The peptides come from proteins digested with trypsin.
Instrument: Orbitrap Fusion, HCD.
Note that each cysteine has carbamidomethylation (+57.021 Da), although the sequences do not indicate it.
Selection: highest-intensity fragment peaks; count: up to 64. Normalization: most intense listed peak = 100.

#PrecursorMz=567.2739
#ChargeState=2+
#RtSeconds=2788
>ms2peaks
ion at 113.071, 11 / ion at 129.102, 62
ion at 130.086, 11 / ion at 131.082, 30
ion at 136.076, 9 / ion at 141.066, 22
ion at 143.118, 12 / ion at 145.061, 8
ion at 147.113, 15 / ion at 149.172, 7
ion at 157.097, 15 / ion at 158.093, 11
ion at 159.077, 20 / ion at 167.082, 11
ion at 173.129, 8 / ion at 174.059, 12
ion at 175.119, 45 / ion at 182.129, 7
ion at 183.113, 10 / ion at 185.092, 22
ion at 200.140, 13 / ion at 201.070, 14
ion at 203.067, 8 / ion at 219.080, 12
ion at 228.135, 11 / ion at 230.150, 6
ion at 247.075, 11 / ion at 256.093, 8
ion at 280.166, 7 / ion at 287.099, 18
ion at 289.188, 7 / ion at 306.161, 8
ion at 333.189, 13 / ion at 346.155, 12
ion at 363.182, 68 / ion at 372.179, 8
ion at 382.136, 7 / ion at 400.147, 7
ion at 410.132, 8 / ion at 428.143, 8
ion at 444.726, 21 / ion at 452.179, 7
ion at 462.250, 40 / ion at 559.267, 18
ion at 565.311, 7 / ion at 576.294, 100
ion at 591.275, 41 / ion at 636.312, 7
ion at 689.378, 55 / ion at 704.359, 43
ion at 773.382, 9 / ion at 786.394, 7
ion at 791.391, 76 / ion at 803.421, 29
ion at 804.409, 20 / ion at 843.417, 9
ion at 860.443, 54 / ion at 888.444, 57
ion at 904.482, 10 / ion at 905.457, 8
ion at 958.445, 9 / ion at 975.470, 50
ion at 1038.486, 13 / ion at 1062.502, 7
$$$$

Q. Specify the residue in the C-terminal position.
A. The residue is arginine (R).

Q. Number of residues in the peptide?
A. Its length is 11 residues.

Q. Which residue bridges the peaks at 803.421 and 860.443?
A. gap=57.022; residue=glycine (G); residue mass=57.021

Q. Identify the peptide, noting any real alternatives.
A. ASDGNLNVGMR
Posterior probability: 99%

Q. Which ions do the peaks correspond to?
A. y1 = 175.119; y2 = 306.161; y3 = 363.182; y4 = 462.250; y5 = 576.294; y6 = 689.378; y7 = 803.421; y8 = 860.443; y9 = 975.470; y10 = 1062.502; b2 = 159.077; y1-17 = 158.093; y3-17 = 346.155; y5-17 = 559.267; y7-17 = 786.394; y8-17 = 843.417; y9-17 = 958.445; b2-18 = 141.066; b3-18 = 256.093; b5-17 = 428.143; a2 = 131.082; int(VG-28) = 129.102; int(VG) = 157.097; int(NL-28) = 200.140; int(SD) = 203.067; int(NL) = 228.135; int(DGN) = 287.099

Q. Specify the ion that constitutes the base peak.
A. At m/z 576.294: y5, corresponding to the last 5 residues (NVGMR), charge 1+.

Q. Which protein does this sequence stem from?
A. Autotransporter beta-domain protein (HMPREF0397_1159, D5RD74), residues 599 to 609.